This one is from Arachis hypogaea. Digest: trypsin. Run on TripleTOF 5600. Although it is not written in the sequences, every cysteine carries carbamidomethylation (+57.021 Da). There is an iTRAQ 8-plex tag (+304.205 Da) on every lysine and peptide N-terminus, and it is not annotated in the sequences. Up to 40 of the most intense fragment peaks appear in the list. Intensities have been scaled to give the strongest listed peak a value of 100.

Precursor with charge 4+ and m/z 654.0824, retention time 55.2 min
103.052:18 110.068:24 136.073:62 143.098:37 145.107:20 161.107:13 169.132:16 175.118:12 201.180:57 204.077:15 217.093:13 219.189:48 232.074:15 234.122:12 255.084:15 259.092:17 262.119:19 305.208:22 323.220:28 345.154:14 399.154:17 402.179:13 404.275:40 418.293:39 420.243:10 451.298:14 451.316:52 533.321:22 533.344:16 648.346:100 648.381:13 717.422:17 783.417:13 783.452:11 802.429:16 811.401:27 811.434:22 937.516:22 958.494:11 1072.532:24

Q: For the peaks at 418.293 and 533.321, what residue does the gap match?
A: Observed difference: 115.028. Matching residue: aspartate (D). Residue mass: 115.027.

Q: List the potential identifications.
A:
1) IDDYFNFLCALGYHEK | 99%

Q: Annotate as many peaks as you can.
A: imm Y = 136.07, int. CALG = 402.18, b1+ = 418.29, y1+ = 451.32, b2+ = 533.32, b3+ = 648.35, y3+ = 717.42, a4+ = 783.42, b4+ = 811.40, y5+ = 937.52, b5+ = 958.49, b6+ = 1072.53